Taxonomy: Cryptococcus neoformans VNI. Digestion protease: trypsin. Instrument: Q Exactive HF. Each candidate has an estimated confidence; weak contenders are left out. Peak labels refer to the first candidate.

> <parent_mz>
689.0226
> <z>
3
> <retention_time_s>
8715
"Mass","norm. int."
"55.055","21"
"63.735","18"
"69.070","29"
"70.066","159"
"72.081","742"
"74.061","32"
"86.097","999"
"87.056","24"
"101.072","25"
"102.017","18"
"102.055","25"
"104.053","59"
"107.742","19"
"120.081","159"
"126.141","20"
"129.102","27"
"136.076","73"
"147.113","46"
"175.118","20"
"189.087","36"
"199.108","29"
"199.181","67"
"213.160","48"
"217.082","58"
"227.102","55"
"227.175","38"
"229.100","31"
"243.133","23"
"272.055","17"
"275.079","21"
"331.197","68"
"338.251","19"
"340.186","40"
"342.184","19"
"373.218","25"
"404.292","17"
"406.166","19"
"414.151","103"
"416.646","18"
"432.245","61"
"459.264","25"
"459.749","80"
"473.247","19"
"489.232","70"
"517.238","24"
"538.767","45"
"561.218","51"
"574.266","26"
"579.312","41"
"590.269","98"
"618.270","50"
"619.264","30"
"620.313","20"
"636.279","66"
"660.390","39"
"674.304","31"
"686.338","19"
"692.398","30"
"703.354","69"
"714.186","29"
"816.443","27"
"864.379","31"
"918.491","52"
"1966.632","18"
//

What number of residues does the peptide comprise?
18 amino acid residues.

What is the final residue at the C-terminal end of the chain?
That is lysine (K).

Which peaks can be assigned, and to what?
y1+ +K 147.11
y1++ 74.06
y3+ +PS 331.20
y4+ +T 432.25
y5+ +F 579.31
y6+ +L 692.40
y8+ +PE 918.49
y8++ 459.75
b2+ +C(cam)N 275.08
b5+ +FTL 636.28
b7+ +PM 864.38
y1-H2O+ 129.10
b5-H2O+ 618.27
internal TP 199.11
internal IV 213.16
internal PE 227.10
internal PM 229.10
internal EL 243.13
internal PEL 340.19
internal LPM 342.18
imm P 70.07
imm V 72.08
imm L/I 86.10
imm N 87.06
imm E 102.06
imm M 104.05
imm F 120.08

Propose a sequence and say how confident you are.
{"C(cam)NFTLPMIVAPELFTPSK": "99%"}

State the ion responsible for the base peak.
The signal at m/z 86.097 is annotated imm L/I: the immonium ion of leucine or isoleucine.